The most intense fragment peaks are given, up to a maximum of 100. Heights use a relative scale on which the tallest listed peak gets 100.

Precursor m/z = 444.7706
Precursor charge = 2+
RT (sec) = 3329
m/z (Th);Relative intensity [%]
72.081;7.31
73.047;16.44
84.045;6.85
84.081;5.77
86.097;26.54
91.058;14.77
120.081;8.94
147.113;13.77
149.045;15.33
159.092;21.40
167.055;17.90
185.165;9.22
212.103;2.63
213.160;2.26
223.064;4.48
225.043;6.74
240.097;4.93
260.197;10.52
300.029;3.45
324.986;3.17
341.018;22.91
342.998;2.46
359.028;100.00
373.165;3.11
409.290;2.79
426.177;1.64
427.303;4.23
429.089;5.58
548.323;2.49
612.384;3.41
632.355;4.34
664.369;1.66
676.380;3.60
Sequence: VLMERLK (prob. 0.85)
PTMs: none; Formula: C39H73N11O10S; Error: +0.4 ppm; Intensity explained: 24%; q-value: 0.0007; Precursor neutral mass: 887.527 Da
Matched peaks: 86.10 (imm. L/I), 147.11 (y1), 260.20 (y2), 185.17 (a2), 72.08 (imm. V), 84.05 (imm. E-H2O), 84.08 (imm. K-NH3), 676.38 (y5), 213.16 (b2)

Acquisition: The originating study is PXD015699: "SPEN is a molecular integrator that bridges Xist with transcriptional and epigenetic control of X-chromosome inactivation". The sample was sourced from Mus musculus. The protease here was trypsin. Mass spectrometer Q Exactive HF-X, fragmentation HCD.